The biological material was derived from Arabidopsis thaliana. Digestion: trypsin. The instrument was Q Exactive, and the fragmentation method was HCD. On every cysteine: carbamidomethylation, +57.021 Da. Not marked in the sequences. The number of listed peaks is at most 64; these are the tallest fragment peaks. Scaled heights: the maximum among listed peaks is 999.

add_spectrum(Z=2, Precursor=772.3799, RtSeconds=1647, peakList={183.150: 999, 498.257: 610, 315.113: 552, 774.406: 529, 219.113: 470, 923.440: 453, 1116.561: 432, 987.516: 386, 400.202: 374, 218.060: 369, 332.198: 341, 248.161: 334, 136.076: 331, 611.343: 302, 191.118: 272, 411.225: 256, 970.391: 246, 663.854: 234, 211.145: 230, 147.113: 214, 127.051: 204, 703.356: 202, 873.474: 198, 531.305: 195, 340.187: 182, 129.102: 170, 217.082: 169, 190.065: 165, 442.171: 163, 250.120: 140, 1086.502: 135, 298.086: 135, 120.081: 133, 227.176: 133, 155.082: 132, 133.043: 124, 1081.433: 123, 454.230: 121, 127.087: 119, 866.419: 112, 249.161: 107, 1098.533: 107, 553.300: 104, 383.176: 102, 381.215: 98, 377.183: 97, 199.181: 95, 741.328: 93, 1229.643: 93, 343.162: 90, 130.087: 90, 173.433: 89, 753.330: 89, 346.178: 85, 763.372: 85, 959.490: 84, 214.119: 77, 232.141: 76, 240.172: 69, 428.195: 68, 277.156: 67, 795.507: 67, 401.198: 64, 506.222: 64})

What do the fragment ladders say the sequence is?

The precursor has m/z 772.3799 and charge 2+, which gives a neutral mass of 1542.745 Da.

y series, C-terminal residue first, counted from water plus a proton (19.018):
y1 147.113: +128.095 = K
y2 248.161: +101.048 = T
y3 411.225: +163.064 = Y
y4 498.257: +87.032 = S
y5 611.343: +113.086 = L/I
y6 774.406: +163.063 = Y
y7 873.474: +99.068 = V
y8 987.516: +114.042 = N
y9 1116.561: +129.045 = E
y10 1229.643: +113.082 = L/I
End of the y ladder to MH+: 314.11 = a gap of unknown composition

b series (read from the N-terminus; start 1.007, a proton):
b2 218.060: +217.053 = a gap, perhaps C(+57.02) + G
b3 315.113: +97.053 = P
b4 428.195: +113.082 = L/I

So far the sequence reads (217.053 Da)PLENVYLSYTK, with masses in place of the unread parts. Any L could be I.

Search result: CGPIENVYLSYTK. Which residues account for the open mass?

The gap of 217.053 is C(cam)G, calculated 217.052.
Peptide mass: 1542.739 Da (calculated).

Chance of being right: 99%
Interpreted peaks:
- y1, 147.113
- y2, 248.161
- y3, 411.225
- y4, 498.257
- y5, 611.343
- y6, 774.406
- y7, 873.474
- y8, 987.516
- y9, 1116.561
- y10, 1229.643
- y11 2+, 663.854
- b2, 218.060
- b3, 315.113
- b4, 428.195
- y1-H2O, 129.102
- y1-NH3, 130.087
- b7-NH3, 753.330
- a1, 133.043
- a2, 190.065
- a4, 400.202
- precursor-H2O 2+, 763.372
- int GP-CO, 127.087
- int GP, 155.082
- int PI-CO, 183.150
- int PI, 211.145
- int NV, 214.119
- int YL-CO, 249.161
- int YL, 277.156
- int PIE, 340.187
- int ENV, 343.162
- int NVY, 377.183
- int PIEN, 454.230
- int ENVY, 506.222
- int PIENV, 553.300
- immonium Y, 136.076